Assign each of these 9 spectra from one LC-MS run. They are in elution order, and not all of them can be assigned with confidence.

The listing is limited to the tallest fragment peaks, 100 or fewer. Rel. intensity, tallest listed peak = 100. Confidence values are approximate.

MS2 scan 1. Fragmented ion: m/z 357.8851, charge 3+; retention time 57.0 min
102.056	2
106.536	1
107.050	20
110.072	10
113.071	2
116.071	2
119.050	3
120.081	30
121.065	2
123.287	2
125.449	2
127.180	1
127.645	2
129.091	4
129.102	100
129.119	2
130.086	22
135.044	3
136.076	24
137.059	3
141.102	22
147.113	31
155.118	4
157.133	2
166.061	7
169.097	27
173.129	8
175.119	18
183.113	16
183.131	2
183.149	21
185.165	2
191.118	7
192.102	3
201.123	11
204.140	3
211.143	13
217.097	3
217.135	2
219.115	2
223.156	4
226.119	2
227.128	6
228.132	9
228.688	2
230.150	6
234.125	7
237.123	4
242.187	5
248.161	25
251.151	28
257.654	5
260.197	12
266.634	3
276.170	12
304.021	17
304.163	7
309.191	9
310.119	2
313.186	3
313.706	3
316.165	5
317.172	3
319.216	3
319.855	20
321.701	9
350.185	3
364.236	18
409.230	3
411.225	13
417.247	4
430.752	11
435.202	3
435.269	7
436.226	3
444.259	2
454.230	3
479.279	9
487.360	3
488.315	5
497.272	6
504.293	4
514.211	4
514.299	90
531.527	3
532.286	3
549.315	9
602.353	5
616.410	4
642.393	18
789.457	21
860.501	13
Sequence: IPAFKPIER with an M+1 precursor (confidence 0.99)
Modifications: none
Elemental formula: C51H83N13O12
What each peak is: imm. E (102.056), imm. F (120.081), y1 (175.119), a2 (183.149), b2 (211.143), y4²⁺ (257.654), y2 (304.163), y5-NH3²⁺ (313.186), internal PAF (316.165), y8³⁺ (319.855), y5²⁺ (321.701), y3 (417.247), y7²⁺ (430.752), internal PAFK (444.259), y8²⁺ (479.279), y4-NH3 (497.272), y4 (514.299), y5 (642.393), y6 (789.457), y7 (860.501)

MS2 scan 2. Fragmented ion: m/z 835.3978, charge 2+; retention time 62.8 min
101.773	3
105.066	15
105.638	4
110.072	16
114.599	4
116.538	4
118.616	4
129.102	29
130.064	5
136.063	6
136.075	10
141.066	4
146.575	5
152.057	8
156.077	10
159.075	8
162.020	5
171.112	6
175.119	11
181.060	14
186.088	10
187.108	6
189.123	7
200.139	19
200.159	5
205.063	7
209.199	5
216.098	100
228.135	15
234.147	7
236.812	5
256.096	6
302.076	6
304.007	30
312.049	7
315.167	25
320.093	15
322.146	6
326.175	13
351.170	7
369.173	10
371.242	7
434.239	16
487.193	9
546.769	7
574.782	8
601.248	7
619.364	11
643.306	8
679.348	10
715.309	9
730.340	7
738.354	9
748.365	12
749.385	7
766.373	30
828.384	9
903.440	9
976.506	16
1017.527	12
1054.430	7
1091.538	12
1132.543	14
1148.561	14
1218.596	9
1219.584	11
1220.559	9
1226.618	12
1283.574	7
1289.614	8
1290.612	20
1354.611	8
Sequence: KAYASASSPIDGM(ox)ANLG with an M+1 precursor (confidence 0.98)
Modifications: oxidation on M13
Elemental formula: C70H113N19O26S
What each peak is: imm. Y (136.075), y2-H2O (171.112), y2 (189.123), b2 (200.139), internal DGM(ox) (320.093), b4 (434.239), b12²⁺ (574.782), b7 (679.348), b8-H2O (748.365), b8 (766.373), b10 (976.506), b11 (1091.538), b12 (1148.561)

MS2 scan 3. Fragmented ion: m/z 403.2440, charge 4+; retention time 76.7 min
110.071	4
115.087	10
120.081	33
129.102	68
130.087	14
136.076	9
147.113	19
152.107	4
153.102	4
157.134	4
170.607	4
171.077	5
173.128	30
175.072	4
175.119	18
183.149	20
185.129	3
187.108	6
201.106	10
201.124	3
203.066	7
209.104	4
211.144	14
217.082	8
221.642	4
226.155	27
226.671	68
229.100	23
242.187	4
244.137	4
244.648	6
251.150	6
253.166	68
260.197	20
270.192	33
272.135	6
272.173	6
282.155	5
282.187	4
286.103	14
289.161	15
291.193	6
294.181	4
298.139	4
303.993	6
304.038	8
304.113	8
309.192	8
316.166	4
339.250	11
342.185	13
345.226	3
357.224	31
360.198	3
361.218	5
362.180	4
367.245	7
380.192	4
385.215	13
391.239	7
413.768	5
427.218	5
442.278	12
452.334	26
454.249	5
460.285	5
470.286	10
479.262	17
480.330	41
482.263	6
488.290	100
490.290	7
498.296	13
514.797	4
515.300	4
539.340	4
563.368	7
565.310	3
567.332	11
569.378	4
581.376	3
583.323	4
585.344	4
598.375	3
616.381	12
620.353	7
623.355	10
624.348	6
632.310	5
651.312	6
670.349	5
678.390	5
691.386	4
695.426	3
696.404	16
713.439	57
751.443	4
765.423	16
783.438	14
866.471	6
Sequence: LRPLTDSIPKPMLK with an M+1 precursor (confidence 0.99)
Modifications: none
Elemental formula: C73H129N19O19S
What each peak is: y1-H2O (129.102), y1-NH3 (130.087), y1 (147.113), internal SI-CO (173.128), internal DS-CO (175.072), b3-H2O²⁺ (175.119), internal PL-CO (183.149), internal PM-CO (201.106), internal SI (201.124), internal DS (203.066), internal PL (211.144), internal TD (217.082), internal PK (226.155), internal PM (229.100), y2-H2O (242.187), y4²⁺ (244.648), b2-NH3 (253.166), y2 (260.197), b2 (270.192), b5-H2O²⁺ (282.187), internal TDS-H2O (286.103), b5²⁺ (291.193), internal TDS (304.113), a3 (339.250), internal PML (342.185), y6²⁺ (357.224), b3 (367.245), y3 (391.239), y7²⁺ (413.768), internal PLTD (427.218), a4 (452.334), internal PKPM (454.249), b4 (480.330), y4 (488.290), y9²⁺ (514.797), y9²⁺ iso1 (515.300), b5-H2O (563.368), internal PKPML (567.332), b5 (581.376), y5 (616.381), b6-H2O (678.390), b6 (696.404), y6 (713.439), b7-H2O (765.423), b7 (783.438)

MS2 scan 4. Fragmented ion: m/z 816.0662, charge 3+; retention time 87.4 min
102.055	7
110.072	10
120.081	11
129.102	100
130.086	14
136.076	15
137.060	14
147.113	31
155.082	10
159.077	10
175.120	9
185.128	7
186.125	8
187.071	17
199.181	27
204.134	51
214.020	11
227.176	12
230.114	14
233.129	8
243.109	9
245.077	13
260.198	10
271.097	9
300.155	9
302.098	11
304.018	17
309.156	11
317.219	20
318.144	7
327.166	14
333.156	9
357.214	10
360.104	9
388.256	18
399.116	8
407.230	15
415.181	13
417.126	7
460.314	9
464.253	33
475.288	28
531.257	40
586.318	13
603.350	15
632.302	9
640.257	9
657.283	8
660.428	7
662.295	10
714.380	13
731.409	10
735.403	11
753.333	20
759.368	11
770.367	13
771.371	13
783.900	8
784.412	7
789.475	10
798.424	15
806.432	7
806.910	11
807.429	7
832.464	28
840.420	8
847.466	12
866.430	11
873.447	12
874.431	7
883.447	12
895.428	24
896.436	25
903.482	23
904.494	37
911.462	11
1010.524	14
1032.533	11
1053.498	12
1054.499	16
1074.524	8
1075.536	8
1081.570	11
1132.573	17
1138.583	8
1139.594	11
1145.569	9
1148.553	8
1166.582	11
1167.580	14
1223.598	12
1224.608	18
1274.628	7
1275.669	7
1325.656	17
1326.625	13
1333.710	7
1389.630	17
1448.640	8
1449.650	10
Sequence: IINQDGELLGEDDEATQQSALGK with an M+2 precursor (confidence 0.99)
Modifications: none
Elemental formula: C101H166N28O42
What each peak is: imm. E (102.055), y1-H2O (129.102), y1-NH3 (130.086), y1 (147.113), y2-H2O (186.125), a2 (199.181), y2 (204.134), b2 (227.176), internal GEL (300.155), internal DGE (302.098), y3 (317.219), internal EDD (360.104), y4 (388.256), internal DGEL (415.181), internal GEDD (417.126), y5 (475.288), y6-NH3 (586.318), y6 (603.350), y7-NH3 (714.380), y7 (731.409), b7-NH3 (753.333), b7 (770.367), b7 iso1 (771.371), b8-NH3 (866.430), b8 (883.447), y9 (903.482), y9 iso1 (904.494), y10 (1032.533), y14 (1448.640), y14 iso1 (1449.650)

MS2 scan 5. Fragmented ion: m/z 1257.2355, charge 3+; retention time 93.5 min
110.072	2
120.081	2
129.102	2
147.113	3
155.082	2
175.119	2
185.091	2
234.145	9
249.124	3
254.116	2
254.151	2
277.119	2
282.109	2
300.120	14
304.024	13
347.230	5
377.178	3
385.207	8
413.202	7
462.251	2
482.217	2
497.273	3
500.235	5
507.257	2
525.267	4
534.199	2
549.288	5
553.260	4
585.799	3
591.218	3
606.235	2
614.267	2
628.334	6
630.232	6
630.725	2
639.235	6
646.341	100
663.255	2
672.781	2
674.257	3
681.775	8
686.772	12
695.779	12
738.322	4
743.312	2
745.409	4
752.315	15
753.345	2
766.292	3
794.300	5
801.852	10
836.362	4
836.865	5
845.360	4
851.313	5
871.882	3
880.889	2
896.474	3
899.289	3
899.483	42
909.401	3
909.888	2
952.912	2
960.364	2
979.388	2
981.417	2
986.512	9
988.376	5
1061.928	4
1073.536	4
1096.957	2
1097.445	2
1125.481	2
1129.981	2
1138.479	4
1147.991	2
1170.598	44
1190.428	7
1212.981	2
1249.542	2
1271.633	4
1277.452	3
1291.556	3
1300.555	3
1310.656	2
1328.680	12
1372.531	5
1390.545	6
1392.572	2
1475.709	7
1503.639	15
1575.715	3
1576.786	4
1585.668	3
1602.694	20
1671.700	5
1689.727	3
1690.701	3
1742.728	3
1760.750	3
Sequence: FEGC(cam)YHGHSDSLLVSAGSGC(cam)ATFGTPSSPGVPSDISK with an M+1 precursor (confidence 0.99)
Modifications: carbamidomethylation on C4 and carbamidomethylation on C20
Elemental formula: C161H242N44O57S2
What each peak is: imm. H (110.072), imm. F (120.081), y1-H2O (129.102), y1 (147.113), internal PG (155.082), internal PS (185.091), y2 (234.145), a2 (249.124), internal PGV (254.151), b2 (277.119), internal PSD-H2O (282.109), internal PSD (300.120), y3 (347.230), internal ATFG (377.178), internal PSDI (413.202), y4 (462.251), internal PSDIS (500.235), internal PSSPGV (525.267), y5 (549.288), internal PGVPSD (553.260), y12²⁺ (585.799), y6-H2O (628.334), b11-H2O²⁺ (630.232), b11²⁺ (639.235), y6 (646.341), b12-H2O²⁺ (686.772), b12²⁺ (695.779), b13-H2O²⁺ (743.312), y7 (745.409), b13²⁺ (752.315), a6 (766.292), b6 (794.300), b14²⁺ (801.852), b15-H2O²⁺ (836.362), b15-H2O²⁺ iso1 (836.865), b15²⁺ (845.360), b7 (851.313), b16-H2O²⁺ (871.882), b16²⁺ (880.889), y9 (899.483), b17²⁺ (909.401), b18²⁺ (952.912), b19²⁺ (981.417), y10 (986.512), b8 (988.376), y11 (1073.536), b21²⁺ (1096.957), b22-H2O²⁺ (1138.479), y12 (1170.598), b10 (1190.428), b24²⁺ (1249.542), y13 (1271.633), b11 (1277.452), y14-H2O (1310.656), y14 (1328.680), b12-H2O (1372.531), b12 (1390.545), y15 (1475.709), b13 (1503.639), y16 (1576.786), b14 (1602.694), b15-H2O (1671.700), b15 (1689.727), b16-H2O (1742.728), b16 (1760.750)

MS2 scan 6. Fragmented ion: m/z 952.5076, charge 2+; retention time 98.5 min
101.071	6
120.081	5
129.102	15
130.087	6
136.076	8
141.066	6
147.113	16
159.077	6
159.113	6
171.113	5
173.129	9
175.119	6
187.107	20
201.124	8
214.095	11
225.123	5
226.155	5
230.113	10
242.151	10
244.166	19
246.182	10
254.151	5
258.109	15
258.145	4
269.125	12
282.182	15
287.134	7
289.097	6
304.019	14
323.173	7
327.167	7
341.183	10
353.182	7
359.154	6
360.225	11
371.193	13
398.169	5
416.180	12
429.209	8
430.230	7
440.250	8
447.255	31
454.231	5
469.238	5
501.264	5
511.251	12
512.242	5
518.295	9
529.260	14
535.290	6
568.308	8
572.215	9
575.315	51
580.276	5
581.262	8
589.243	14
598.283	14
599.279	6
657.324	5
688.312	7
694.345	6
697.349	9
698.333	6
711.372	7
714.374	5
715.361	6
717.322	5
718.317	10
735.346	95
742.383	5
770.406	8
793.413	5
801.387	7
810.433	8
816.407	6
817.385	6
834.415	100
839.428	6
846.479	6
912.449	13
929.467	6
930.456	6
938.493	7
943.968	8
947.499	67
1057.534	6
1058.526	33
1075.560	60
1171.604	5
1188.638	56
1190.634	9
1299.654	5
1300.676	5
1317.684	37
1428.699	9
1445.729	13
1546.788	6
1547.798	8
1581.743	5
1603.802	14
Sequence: VSIGTQELQIVC(cam)GASNVK with an M+1 precursor (confidence 0.99)
Modifications: carbamidomethylation on C12
Elemental formula: C80H139N23O28S
What each peak is: imm. Q (101.071), y1-H2O (129.102), y1-NH3 (130.087), internal GT-H2O (141.066), y1 (147.113), internal GT (159.077), a2 (159.113), internal IG (171.113), internal SI-CO (173.129), b2 (187.107), internal SI (201.124), internal TQ (230.113), internal LQ (242.151), y2 (246.182), internal QE (258.109), internal SIG (258.145), internal GTQ-H2O (269.125), b3-H2O (282.182), internal GTQ (287.134), internal C(cam)GA (289.097), internal QEL-H2O (353.182), internal TQE (359.154), y3 (360.225), internal QEL (371.193), internal GTQE (416.180), y4-NH3 (430.230), b5-H2O (440.250), y4 (447.255), y5-NH3 (501.264), y5 (518.295), b6-H2O (568.308), y6 (575.315), b7-H2O (697.349), b7-NH3 (698.333), y13-H2O²⁺ (714.374), b7 (715.361), y7-NH3 (718.317), y7 (735.346), y15-H2O²⁺ (793.413), b8-H2O (810.433), y8-H2O (816.407), y8-NH3 (817.385), y8 (834.415), b9-H2O (938.493), y9 (947.499), y10-H2O (1057.534), y10-NH3 (1058.526), y10 (1075.560), y11-NH3 (1171.604), y11 (1188.638), y12-H2O (1299.654), y12-NH3 (1300.676), y12 (1317.684), y13-NH3 (1428.699), y13 (1445.729), y14 (1546.788), y14 iso1 (1547.798), y15 (1603.802)

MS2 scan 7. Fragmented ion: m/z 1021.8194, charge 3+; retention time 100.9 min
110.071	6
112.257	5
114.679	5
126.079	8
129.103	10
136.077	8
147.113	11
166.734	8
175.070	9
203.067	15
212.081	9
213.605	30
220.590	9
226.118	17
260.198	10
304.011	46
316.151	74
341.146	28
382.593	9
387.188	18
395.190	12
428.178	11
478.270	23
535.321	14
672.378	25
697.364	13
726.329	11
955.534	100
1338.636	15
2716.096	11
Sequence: SDIAPQDSINAM(ox)ESSQSDTLPSVHFQLK with an M+2 precursor (confidence 0.40); or SDIAPQDSIN(deam)AM(ox)ESSQSDTLPSVHFQLK with an M+1 precursor (confidence 0.30); or SDIAPQ(deam)DSINAM(ox)ESSQSDTLPSVHFQLK with an M+1 precursor (confidence 0.10); or SDIAPQDSINAM(ox)ESSQ(deam)SDTLPSVHFQLK with an M+1 precursor (confidence 0.10)
Either deamidation, or the instrument picked a heavier isotope.
What each peak is (best match): imm. H (110.071), y1-H2O (129.103), y1 (147.113), a2 (175.070), b2 (203.067), internal PQ (226.118), y2 (260.198), b3 (316.151), internal PQD (341.146), b4 (387.188), internal PQDS (428.178), y8²⁺ (478.270), y4 (535.321), y5 (672.378), y8 (955.534)

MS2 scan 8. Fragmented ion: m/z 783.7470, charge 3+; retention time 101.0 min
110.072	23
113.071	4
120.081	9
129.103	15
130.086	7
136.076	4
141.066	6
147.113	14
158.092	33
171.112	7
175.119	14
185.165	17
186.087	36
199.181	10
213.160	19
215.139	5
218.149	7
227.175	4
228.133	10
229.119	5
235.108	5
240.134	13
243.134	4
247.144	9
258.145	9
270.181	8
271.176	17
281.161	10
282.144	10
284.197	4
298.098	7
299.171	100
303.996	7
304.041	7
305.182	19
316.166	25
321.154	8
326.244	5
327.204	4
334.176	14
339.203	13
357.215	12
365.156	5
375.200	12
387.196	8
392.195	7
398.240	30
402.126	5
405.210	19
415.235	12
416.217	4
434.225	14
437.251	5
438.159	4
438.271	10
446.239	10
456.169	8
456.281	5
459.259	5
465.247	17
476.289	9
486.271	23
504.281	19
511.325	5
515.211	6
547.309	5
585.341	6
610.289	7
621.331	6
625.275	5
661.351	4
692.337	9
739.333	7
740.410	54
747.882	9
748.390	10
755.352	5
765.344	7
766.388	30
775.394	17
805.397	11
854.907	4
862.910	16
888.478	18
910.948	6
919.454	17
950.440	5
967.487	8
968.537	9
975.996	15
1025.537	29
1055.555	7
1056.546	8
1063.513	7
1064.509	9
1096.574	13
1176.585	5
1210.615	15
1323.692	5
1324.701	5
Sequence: NALVIIDDGNLNAHINNIESAK with an M+1 precursor (confidence 0.99)
Modifications: none
Elemental formula: C100H166N30O35
What each peak is: imm. H (110.072), y1-H2O (129.103), y1-NH3 (130.086), y1 (147.113), a2 (158.092), internal LV-CO (185.165), b2 (186.087), internal II-CO (199.181), internal LV (213.160), internal IE-CO (215.139), y2 (218.149), internal II (227.175), internal NL (228.133), internal ID (229.119), internal IE (243.134), a3 (271.176), b3-H2O (281.161), b3-NH3 (282.144), internal ALV (284.197), b3 (299.171), y3 (305.182), internal LVI (326.244), b4 (398.240), internal DDGN (402.126), y4-H2O (416.217), y4 (434.225), b5 (511.325), y5 (547.309), y6 (661.351), y14²⁺ (747.882), y14²⁺ iso1 (748.390), y7 (775.394), y15²⁺ (805.397), y16²⁺ (862.910), y8 (888.478), y17-NH3²⁺ (910.948), y17²⁺ (919.454), y18-NH3²⁺ (967.487), y18²⁺ (975.996), y10 (1096.574), y11 (1210.615), b13 (1323.692), b13 iso1 (1324.701)

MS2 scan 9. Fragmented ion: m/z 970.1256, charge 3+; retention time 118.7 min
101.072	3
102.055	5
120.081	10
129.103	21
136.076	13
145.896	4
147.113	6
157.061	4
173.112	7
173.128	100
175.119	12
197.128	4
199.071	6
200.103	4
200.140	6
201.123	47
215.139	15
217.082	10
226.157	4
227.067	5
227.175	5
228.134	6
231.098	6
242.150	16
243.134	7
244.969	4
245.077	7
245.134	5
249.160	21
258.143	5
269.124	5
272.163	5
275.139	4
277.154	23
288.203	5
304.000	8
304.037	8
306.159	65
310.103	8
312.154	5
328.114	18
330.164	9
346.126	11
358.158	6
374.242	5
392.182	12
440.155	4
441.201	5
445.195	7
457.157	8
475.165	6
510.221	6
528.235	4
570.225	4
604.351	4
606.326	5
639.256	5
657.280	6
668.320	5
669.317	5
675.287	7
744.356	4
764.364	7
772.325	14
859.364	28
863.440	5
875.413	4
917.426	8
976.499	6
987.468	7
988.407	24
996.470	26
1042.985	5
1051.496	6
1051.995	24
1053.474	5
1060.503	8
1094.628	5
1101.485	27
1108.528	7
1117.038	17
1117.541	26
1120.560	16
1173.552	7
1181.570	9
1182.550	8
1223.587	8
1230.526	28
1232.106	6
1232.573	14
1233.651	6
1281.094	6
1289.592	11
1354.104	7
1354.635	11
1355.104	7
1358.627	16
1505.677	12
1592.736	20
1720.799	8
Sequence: SLEDTELQGTLQSFKELESSYTDMR with an M+1 precursor (confidence 0.99)
Modifications: none
Elemental formula: C123H195N31O48S
What each peak is: imm. Q (101.072), imm. E (102.055), imm. F (120.081), imm. Y (136.076), a2 (173.128), y1 (175.119), internal TL-H2O (197.128), internal DT-H2O (199.071), b2 (201.123), internal TL (215.139), internal DT (217.082), internal ED-H2O (227.067), internal TE (231.098), internal LQ (242.150), internal LE (243.134), internal ED (245.077), internal KE (258.143), internal GTL (272.163), y2 (306.159), b3-H2O (312.154), internal EDT-H2O (328.114), b3 (330.164), internal EDT (346.126), internal LED (358.158), b4 (445.195), internal EDTE (475.165), b5-H2O (528.235), b6-H2O (657.280), b6 (675.287), y12-H2O²⁺ (744.356), y6 (772.325), y7 (859.364), y15²⁺ (917.426), y17-H2O²⁺ (987.468), y8 (988.407), y17²⁺ (996.470), y18-H2O²⁺ (1051.496), y18-NH3²⁺ (1051.995), y18²⁺ (1060.503), y9 (1101.485), y19-NH3²⁺ (1108.528), y19²⁺ (1117.038), y19²⁺ iso1 (1117.541), y20²⁺ (1181.570), y21-NH3²⁺ (1223.587), y10 (1230.526), y21²⁺ (1232.106), y22-NH3²⁺ (1281.094), y22²⁺ (1289.592), y23²⁺ (1354.104), y11 (1358.627), y12 (1505.677), y13 (1592.736), y14 (1720.799)

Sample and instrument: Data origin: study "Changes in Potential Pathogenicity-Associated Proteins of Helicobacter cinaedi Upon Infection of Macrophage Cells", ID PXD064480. The sample was obtained from Helicobacter cinaedi CCUG 18818 = ATCC BAA-847. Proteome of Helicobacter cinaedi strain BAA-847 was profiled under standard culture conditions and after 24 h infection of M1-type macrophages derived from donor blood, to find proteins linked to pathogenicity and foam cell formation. Bacterial cells lysed in SDS/urea, reduced with DTT, alkylated with iodoacetamide, trypsin digested, StageTip desalted; nanoLC on 50 cm C18 column, Q Exactive HF-X DDA top-15 HCD; Mascot and X! Tandem search. Proteins were proteolysed with trypsin.